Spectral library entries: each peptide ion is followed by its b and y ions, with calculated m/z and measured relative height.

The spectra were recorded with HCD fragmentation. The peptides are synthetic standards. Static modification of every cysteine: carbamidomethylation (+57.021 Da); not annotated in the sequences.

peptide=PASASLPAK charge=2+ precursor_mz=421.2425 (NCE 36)
m/z = 147.113 rel_int = 22 annotation = y1,
m/z = 169.097 rel_int = 30 annotation = b2,
m/z = 218.150 rel_int = 17 annotation = y2,
m/z = 256.129 rel_int = 11 annotation = b3,
m/z = 315.203 rel_int = 100 annotation = y3,
m/z = 414.198 rel_int = 7 annotation = b5,
m/z = 428.287 rel_int = 6 annotation = y4,
m/z = 515.319 rel_int = 3 annotation = y5,
m/z = 586.356 rel_int = 4 annotation = y6,
m/z = 673.388 rel_int = 13 annotation = y7,
m/z = 744.425 rel_int = 15 annotation = y8

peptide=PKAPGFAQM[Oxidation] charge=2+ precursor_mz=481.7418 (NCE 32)
m/z = 166.053 rel_int = 100 annotation = y1,
m/z = 226.155 rel_int = 34 annotation = b2,
m/z = 294.112 rel_int = 14 annotation = y2,
m/z = 297.192 rel_int = 31 annotation = b3,
m/z = 299.671 rel_int = 3 annotation = b6++,
m/z = 335.190 rel_int = 5 annotation = b7++,
m/z = 365.149 rel_int = 10 annotation = y3,
m/z = 394.245 rel_int = 1 annotation = b4,
m/z = 399.219 rel_int = 4 annotation = b8++,
m/z = 451.266 rel_int = 3 annotation = b5,
m/z = 512.217 rel_int = 1 annotation = y4,
m/z = 598.335 rel_int = 20 annotation = b6,
m/z = 666.292 rel_int = 20 annotation = y6,
m/z = 669.372 rel_int = 16 annotation = b7,
m/z = 737.329 rel_int = 9 annotation = y7,
m/z = 797.430 rel_int = 13 annotation = b8,
m/z = 865.424 rel_int = 5 annotation = y8

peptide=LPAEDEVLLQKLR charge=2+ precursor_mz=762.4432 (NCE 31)
m/z = 175.119 rel_int = 8 annotation = y1,
m/z = 211.144 rel_int = 13 annotation = b2,
m/z = 282.181 rel_int = 6 annotation = b3,
m/z = 288.203 rel_int = 5 annotation = y2,
m/z = 411.224 rel_int = 6 annotation = b4,
m/z = 416.298 rel_int = 8 annotation = y3,
m/z = 526.251 rel_int = 5 annotation = b5,
m/z = 544.357 rel_int = 12 annotation = y4,
m/z = 557.335 rel_int = 4 annotation = y9++,
m/z = 621.856 rel_int = 7 annotation = y10++,
m/z = 655.293 rel_int = 4 annotation = b6,
m/z = 705.901 rel_int = 100 annotation = y12++,
m/z = 754.362 rel_int = 9 annotation = b7,
m/z = 770.525 rel_int = 31 annotation = y6,
m/z = 867.446 rel_int = 4 annotation = b8,
m/z = 869.593 rel_int = 19 annotation = y7,
m/z = 998.636 rel_int = 16 annotation = y8,
m/z = 1113.663 rel_int = 22 annotation = y9,
m/z = 1242.705 rel_int = 18 annotation = y10,
m/z = 1313.742 rel_int = 29 annotation = y11,
m/z = 1410.795 rel_int = 4 annotation = y12

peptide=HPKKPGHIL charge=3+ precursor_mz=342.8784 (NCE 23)
m/z = 132.102 rel_int = 40 annotation = y1,
m/z = 235.119 rel_int = 30 annotation = b2,
m/z = 245.186 rel_int = 19 annotation = y2,
m/z = 246.158 rel_int = 46 annotation = b4++,
m/z = 268.663 rel_int = 46 annotation = y5++,
m/z = 323.195 rel_int = 30 annotation = b6++,
m/z = 391.725 rel_int = 80 annotation = b7++,
m/z = 439.266 rel_int = 30 annotation = y4,
m/z = 445.285 rel_int = 100 annotation = y8++,
m/z = 448.267 rel_int = 73 annotation = b8++,
m/z = 536.319 rel_int = 51 annotation = y5,
m/z = 645.383 rel_int = 34 annotation = b6,
m/z = 664.414 rel_int = 15 annotation = y6,
m/z = 792.509 rel_int = 13 annotation = y7

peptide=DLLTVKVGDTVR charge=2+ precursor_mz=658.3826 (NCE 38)
m/z = 175.119 rel_int = 25 annotation = y1,
m/z = 229.118 rel_int = 95 annotation = b2,
m/z = 274.187 rel_int = 5 annotation = y2,
m/z = 342.202 rel_int = 24 annotation = b3,
m/z = 375.235 rel_int = 51 annotation = y3,
m/z = 387.727 rel_int = 17 annotation = y7++,
m/z = 437.261 rel_int = 4 annotation = y8++,
m/z = 443.250 rel_int = 18 annotation = b4,
m/z = 487.785 rel_int = 9 annotation = y9++,
m/z = 490.262 rel_int = 5 annotation = y4,
m/z = 544.327 rel_int = 9 annotation = y10++,
m/z = 547.283 rel_int = 54 annotation = y5,
m/z = 600.869 rel_int = 2 annotation = y11++,
m/z = 646.352 rel_int = 79 annotation = y6,
m/z = 769.482 rel_int = 3 annotation = b7,
m/z = 774.447 rel_int = 100 annotation = y7,
m/z = 873.515 rel_int = 54 annotation = y8,
m/z = 941.530 rel_int = 1 annotation = b9,
m/z = 974.563 rel_int = 70 annotation = y9,
m/z = 1087.647 rel_int = 17 annotation = y10

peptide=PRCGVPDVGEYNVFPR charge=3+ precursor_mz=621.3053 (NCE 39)
m/z = 175.119 rel_int = 48 annotation = y1,
m/z = 236.110 rel_int = 3 annotation = b4++,
m/z = 254.161 rel_int = 18 annotation = b2,
m/z = 272.172 rel_int = 41 annotation = y2,
m/z = 285.644 rel_int = 4 annotation = b5++,
m/z = 334.171 rel_int = 2 annotation = b6++,
m/z = 391.684 rel_int = 15 annotation = b7++,
m/z = 414.192 rel_int = 4 annotation = b3,
m/z = 419.240 rel_int = 42 annotation = y3,
m/z = 441.219 rel_int = 3 annotation = b8++,
m/z = 471.213 rel_int = 26 annotation = b4,
m/z = 518.309 rel_int = 31 annotation = y4,
m/z = 534.251 rel_int = 2 annotation = b10++,
m/z = 570.282 rel_int = 72 annotation = b5,
m/z = 632.352 rel_int = 51 annotation = y5,
m/z = 667.334 rel_int = 2 annotation = b6,
m/z = 782.361 rel_int = 100 annotation = b7,
m/z = 795.415 rel_int = 46 annotation = y6,
m/z = 881.430 rel_int = 7 annotation = b8,
m/z = 924.457 rel_int = 10 annotation = y7,
m/z = 938.451 rel_int = 14 annotation = b9,
m/z = 981.479 rel_int = 47 annotation = y8,
m/z = 1067.494 rel_int = 19 annotation = b10,
m/z = 1080.547 rel_int = 8 annotation = y9,
m/z = 1195.574 rel_int = 6 annotation = y10

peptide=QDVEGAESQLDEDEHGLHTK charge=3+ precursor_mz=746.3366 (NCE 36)
m/z = 147.113 rel_int = 29 annotation = y1,
m/z = 244.093 rel_int = 100 annotation = b2,
m/z = 248.160 rel_int = 49 annotation = y2,
m/z = 343.161 rel_int = 44 annotation = b3,
m/z = 385.219 rel_int = 47 annotation = y3,
m/z = 498.303 rel_int = 9 annotation = y4,
m/z = 533.252 rel_int = 8 annotation = y9++,
m/z = 555.325 rel_int = 55 annotation = y5,
m/z = 590.765 rel_int = 17 annotation = y10++,
m/z = 647.307 rel_int = 7 annotation = y11++,
m/z = 692.384 rel_int = 38 annotation = y6,
m/z = 754.852 rel_int = 23 annotation = y13++,
m/z = 819.374 rel_int = 6 annotation = y14++,
m/z = 821.426 rel_int = 27 annotation = y7,
m/z = 883.403 rel_int = 17 annotation = y16++,
m/z = 936.453 rel_int = 32 annotation = y8,
m/z = 1065.496 rel_int = 31 annotation = y9,
m/z = 1180.523 rel_int = 79 annotation = y10,
m/z = 1293.607 rel_int = 40 annotation = y11,
m/z = 1421.666 rel_int = 6 annotation = y12,
m/z = 1508.698 rel_int = 6 annotation = y13

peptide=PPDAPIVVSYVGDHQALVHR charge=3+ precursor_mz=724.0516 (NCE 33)
m/z = 175.119 rel_int = 89 annotation = y1,
m/z = 195.113 rel_int = 9 annotation = b2,
m/z = 310.140 rel_int = 56 annotation = b3,
m/z = 312.178 rel_int = 39 annotation = y2,
m/z = 381.177 rel_int = 72 annotation = b4,
m/z = 411.246 rel_int = 29 annotation = y3,
m/z = 430.746 rel_int = 56 annotation = y7++,
m/z = 488.260 rel_int = 9 annotation = y8++,
m/z = 516.770 rel_int = 29 annotation = y9++,
m/z = 524.330 rel_int = 25 annotation = y4,
m/z = 566.305 rel_int = 35 annotation = y10++,
m/z = 591.314 rel_int = 42 annotation = b6,
m/z = 595.367 rel_int = 84 annotation = y5,
m/z = 647.836 rel_int = 11 annotation = y11++,
m/z = 690.382 rel_int = 67 annotation = b7,
m/z = 723.426 rel_int = 82 annotation = y6,
m/z = 740.886 rel_int = 42 annotation = y13++,
m/z = 788.394 rel_int = 21 annotation = b15++,
m/z = 789.451 rel_int = 37 annotation = b8,
m/z = 790.421 rel_int = 48 annotation = y14++,
m/z = 823.912 rel_int = 13 annotation = b16++,
m/z = 860.485 rel_int = 88 annotation = y7,
m/z = 876.483 rel_int = 24 annotation = b9,
m/z = 895.489 rel_int = 59 annotation = y16++,
m/z = 931.008 rel_int = 19 annotation = y17++,
m/z = 975.512 rel_int = 28 annotation = y8,
m/z = 988.521 rel_int = 27 annotation = y18++,
m/z = 1032.533 rel_int = 100 annotation = y9,
m/z = 1037.047 rel_int = 11 annotation = y19++,
m/z = 1039.546 rel_int = 22 annotation = b10,
m/z = 1131.602 rel_int = 42 annotation = y10,
m/z = 1294.665 rel_int = 25 annotation = y11,
m/z = 1310.663 rel_int = 11 annotation = b13,
m/z = 1381.697 rel_int = 40 annotation = y12,
m/z = 1480.766 rel_int = 12 annotation = y13

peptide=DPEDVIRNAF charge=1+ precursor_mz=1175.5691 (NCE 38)
m/z = 213.087 rel_int = 8 annotation = b2,
m/z = 237.123 rel_int = 1 annotation = y2,
m/z = 342.130 rel_int = 55 annotation = b3,
m/z = 351.166 rel_int = 2 annotation = y3,
m/z = 457.157 rel_int = 53 annotation = b4,
m/z = 507.267 rel_int = 9 annotation = y4,
m/z = 556.225 rel_int = 21 annotation = b5,
m/z = 620.352 rel_int = 8 annotation = y5,
m/z = 669.309 rel_int = 3 annotation = b6,
m/z = 719.420 rel_int = 47 annotation = y6,
m/z = 825.410 rel_int = 3 annotation = b7,
m/z = 834.447 rel_int = 13 annotation = y7,
m/z = 963.489 rel_int = 1 annotation = y8,
m/z = 1060.542 rel_int = 100 annotation = y9